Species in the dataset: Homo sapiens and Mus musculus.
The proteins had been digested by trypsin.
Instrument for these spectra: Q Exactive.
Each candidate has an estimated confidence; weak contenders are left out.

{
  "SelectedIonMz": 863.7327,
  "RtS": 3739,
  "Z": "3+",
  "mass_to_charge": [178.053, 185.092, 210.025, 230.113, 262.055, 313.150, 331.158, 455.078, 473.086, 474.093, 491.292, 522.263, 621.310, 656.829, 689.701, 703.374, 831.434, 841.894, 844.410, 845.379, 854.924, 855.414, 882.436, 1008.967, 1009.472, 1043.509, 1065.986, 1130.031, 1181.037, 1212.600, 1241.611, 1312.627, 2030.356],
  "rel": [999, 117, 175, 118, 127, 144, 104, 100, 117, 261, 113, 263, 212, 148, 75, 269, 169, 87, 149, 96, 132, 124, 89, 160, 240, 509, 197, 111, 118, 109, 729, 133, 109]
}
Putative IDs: {"GATTQNSEICSGQAPTPDQPDTSKR": "strong, 90%"}
Formula: C103H169N33O43S
Calculated mass: 2588.1773 Da
Matched intensity: 55%
Taxon: Homo sapiens
Ions assigned:
230.113 → b3
313.150 → b4-18
331.158 → b4
491.292 → y4
522.263 → y9^2
621.310 → y11^2
656.829 → y12^2
703.374 → y6
831.434 → y7
1008.967 → y19^2
1009.472 → y19^2 13C
1043.509 → y9
1065.986 → y20^2
1130.031 → y21^2
1241.611 → y11
1312.627 → y12